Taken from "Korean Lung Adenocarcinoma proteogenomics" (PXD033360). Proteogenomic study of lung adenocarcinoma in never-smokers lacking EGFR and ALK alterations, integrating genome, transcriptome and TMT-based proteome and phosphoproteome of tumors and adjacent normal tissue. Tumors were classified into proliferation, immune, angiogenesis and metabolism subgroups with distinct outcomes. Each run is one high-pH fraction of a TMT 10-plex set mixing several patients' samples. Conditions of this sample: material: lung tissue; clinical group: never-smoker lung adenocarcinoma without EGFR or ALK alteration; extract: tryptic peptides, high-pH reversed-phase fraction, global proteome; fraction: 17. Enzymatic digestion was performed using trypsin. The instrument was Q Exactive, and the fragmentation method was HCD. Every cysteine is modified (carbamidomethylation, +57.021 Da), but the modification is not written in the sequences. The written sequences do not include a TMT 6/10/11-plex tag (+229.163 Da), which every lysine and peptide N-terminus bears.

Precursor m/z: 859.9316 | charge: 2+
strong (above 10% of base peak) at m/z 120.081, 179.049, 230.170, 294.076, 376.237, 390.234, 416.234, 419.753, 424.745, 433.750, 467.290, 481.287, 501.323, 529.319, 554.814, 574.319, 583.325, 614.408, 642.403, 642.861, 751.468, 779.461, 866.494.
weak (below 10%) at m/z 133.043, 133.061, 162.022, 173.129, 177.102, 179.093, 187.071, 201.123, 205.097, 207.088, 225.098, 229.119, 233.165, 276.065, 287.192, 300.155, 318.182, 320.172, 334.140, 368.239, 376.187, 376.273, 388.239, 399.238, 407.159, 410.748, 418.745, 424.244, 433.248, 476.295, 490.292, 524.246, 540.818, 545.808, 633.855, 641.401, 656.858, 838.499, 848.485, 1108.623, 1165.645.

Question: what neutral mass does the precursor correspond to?
In daltons, 1717.849, from (m/z − 1.00728) × 2.

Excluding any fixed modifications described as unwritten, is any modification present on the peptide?
No modifications to list.

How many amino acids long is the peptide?
Its length is 13 residues.

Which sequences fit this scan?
{"GELLHSLEGFLDC": "99%"}

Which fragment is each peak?
120.081 imm F
133.043 imm C(cam)
173.129 int(SL-CO)
177.102 int(GF-CO)
179.049 y1
187.071 int(EG)
201.123 int(SL)
205.097 int(GF)
207.088 int(HS-H2O)
225.098 int(HS)
229.119 int(LD)
230.170 cleaved tag
276.065 y2-H2O
287.192 b1
294.076 y2
300.155 int(LEG)
318.182 int(GFL)
334.140 int(EGF)
376.187 int(FLD)
388.239 a2
407.159 y3
416.234 b2
424.745 b6-H2O++
433.750 b6++
481.287 b7-H2O++
490.292 b7++
501.323 a3
529.319 b3
545.808 b8-H2O++
554.814 b8++
574.319 b9-H2O++
583.325 b9++
614.408 a4
642.403 b4
656.858 b10++
751.468 a5
779.461 b5
838.499 a6
848.485 b6-H2O
866.494 b6
1108.623 b8
1165.645 b9